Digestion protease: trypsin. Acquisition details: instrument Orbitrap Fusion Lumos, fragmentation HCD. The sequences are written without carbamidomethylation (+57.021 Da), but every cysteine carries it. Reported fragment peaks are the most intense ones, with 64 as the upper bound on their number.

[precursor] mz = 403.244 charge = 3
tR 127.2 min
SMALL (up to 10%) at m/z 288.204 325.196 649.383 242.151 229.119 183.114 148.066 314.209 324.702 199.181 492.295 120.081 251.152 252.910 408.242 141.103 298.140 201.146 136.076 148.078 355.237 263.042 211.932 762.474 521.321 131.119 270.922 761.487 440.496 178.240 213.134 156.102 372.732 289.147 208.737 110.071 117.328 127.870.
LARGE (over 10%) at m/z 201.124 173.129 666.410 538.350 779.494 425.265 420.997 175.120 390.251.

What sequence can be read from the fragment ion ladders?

From precursor m/z 403.244 and charge 3+, the neutral mass comes to 1206.710 Da.

y series, C-terminal residue first, counted from water plus a proton (19.018):
y1 175.120: +156.102 = R
y2 288.204: +113.084 = L/I
y3 425.265: +137.061 = H
y4 538.350: +113.085 = L/I
y5 666.410: +128.060 = Q
y6 779.494: +113.084 = L/I
The whole peptide (MH+) lies 428.22 above the last y ion, matching a stretch that the mass alone does not identify

Result: [gap 428.22]LQLHLR, incomplete where a mass is shown. L stands for leucine or isoleucine, which have the same mass.

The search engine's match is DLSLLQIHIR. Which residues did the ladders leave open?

DLSL accounts for the 428.22 gap (calc. 428.227).
The whole peptide comes to 1206.708 Da, against 1206.710 measured.

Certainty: 0.99
Assigned peaks:
m/z 175.120: y(1)
m/z 288.204: y(2)
m/z 425.265: y(3)
m/z 213.134: y(3)(2+)
m/z 538.350: y(4)
m/z 666.410: y(5)
m/z 779.494: y(6)
m/z 390.251: y(6)(2+)
m/z 229.119: b(2)
m/z 408.242: y(3)-17
m/z 521.321: y(4)-17
m/z 649.383: y(5)-17
m/z 325.196: y(5)-17(2+)
m/z 762.474: y(6)-17
m/z 298.140: b(3)-18
m/z 201.124: a(2)
m/z 242.151: LQ internal
m/z 251.152: IH internal
m/z 314.209: LSL internal
m/z 355.237: LLQ internal
m/z 492.295: LQIH internal
m/z 110.071: imm(H)